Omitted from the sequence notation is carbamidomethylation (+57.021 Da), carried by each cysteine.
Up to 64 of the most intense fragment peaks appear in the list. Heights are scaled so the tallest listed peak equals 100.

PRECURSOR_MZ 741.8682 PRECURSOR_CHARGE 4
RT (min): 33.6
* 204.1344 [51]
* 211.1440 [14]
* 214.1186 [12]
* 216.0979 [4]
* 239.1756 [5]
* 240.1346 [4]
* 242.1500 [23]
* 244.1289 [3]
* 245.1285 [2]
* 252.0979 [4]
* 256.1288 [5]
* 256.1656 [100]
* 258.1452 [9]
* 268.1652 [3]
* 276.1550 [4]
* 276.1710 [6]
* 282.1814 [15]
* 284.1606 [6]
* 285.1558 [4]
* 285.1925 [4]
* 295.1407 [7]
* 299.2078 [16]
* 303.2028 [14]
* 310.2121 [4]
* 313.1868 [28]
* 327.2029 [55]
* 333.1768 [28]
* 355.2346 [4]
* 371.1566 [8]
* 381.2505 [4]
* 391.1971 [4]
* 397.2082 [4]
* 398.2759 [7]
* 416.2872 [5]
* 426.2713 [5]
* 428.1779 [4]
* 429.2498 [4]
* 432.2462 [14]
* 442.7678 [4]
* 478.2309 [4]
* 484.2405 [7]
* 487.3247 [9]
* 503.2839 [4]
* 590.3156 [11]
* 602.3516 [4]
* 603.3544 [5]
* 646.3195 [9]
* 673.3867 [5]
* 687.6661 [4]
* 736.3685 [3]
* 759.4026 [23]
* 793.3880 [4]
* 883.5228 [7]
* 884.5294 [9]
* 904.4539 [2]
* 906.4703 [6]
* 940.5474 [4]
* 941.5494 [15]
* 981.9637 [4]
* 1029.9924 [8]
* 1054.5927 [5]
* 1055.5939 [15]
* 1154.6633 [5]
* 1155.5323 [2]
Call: FKDSPALFPSQDDLDRVEWQSAVGEK (90%)
PTMs: none | Chemical formula: C132H198N34O44 | Calculated mass: 2963.4301 Da | Intensity explained: 26% | Precursor neutral mass: 2963.444 Da | Order taken from the database: F1-K2, P5-A6, P9-E18, W19-Q20, E25-K26
What each peak is:
* 256.1288 = SPA internal
* 258.1452 = y2-H2O
* 276.1550 = y2
* 276.1710 = b2
* 282.1814 = PAL internal
* 333.1768 = y3
* 371.1566 = DSPA internal
* 391.1971 = b3
* 428.1779 = PSQD internal
* 429.2498 = PALF internal
* 432.2462 = y4
* 478.2309 = b4
* 503.2839 = y5
* 590.3156 = y6
* 646.3195 = b6
* 687.6661 = b18+++
* 759.4026 = b7
* 904.4539 = y8
* 906.4703 = b8
* 1029.9924 = y18++
Likely interfering peptide: AIAAVNGPIADALVGK [z=2] - y2 204.1344, b3 256.1656, y3 303.2028, b4 327.2029, y4 416.2872, b5 426.2713, y5 487.3247, y6 602.3516, y7 673.3867, y9 883.5228, y10 940.5474, y11 1054.5927

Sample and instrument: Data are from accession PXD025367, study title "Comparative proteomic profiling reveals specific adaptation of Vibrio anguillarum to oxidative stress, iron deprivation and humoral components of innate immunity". Origin (species): Vibrio anguillarum. Peptides were generated by digestion with trypsin. Which instrument and fragmentation? Q Exactive and HCD.